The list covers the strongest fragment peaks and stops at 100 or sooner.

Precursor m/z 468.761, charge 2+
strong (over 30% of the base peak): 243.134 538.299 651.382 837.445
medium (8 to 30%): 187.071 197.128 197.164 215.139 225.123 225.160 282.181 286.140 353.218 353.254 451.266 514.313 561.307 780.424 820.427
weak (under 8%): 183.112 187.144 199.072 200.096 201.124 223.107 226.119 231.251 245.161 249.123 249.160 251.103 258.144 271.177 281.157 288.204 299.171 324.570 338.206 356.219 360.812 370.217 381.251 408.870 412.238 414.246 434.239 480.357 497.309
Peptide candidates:
- VGEISYIR: near certain, 99%
Modifications: none; Monoisotopic mass: 935.5076 Da; Explained intensity: 67%; Backbone bonds with an ion: 6 of 7; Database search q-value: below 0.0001; Species: Chlorobaculum tepidum; Order not shown by the fragments: I7-R8
Peak labels:
  183.112 int. IS-H2O
  187.071 int. GE
  201.124 int. IS
  215.139 int. EI-CO
  223.107 int. SY-CO
  225.123 int. EI-H2O
  243.134 int. EI
  251.103 int. SY
  258.144 a3
  271.177 y2-NH3
  286.140 b3
  288.204 y2
  434.239 y3-NH3
  451.266 y3
  538.299 y4
  651.382 y5
  780.424 y6
  820.427 y7-NH3
  837.445 y7

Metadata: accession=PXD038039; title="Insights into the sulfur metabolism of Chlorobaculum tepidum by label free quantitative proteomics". Sample organism: Chlorobaculum tepidum TLS. The sample: material: whole cell lysate; time: 40 hours post incubation. Cleavage enzyme: trypsin. Precursor fragmentation: HCD.